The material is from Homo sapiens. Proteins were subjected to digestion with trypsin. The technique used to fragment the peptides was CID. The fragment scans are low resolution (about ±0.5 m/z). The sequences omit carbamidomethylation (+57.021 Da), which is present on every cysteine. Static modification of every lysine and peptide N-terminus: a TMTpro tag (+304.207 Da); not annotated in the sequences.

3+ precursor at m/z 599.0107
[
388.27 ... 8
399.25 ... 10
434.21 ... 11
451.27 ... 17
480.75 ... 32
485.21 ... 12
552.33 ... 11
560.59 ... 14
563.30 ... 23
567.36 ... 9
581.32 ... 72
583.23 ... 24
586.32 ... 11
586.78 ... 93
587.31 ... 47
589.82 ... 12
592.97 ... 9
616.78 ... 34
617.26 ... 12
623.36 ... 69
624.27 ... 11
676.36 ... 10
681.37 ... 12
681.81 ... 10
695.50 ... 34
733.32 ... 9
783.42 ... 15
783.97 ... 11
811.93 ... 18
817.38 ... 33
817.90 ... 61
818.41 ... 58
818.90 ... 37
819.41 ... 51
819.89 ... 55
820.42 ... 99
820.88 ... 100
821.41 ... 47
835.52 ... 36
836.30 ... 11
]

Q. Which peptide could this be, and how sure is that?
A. EELGARPDATK [very strong, 99%]

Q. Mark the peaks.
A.
  586.78 b8++
  623.36 y3
  835.52 y5
  616.78 y9++
  480.75 b6++
  563.30 b2
  451.27 y1
  560.59 y8++
  681.37 y10++
  434.21 b1
  552.33 y2
  624.27 y3 isotope
  676.36 b3
  733.32 b4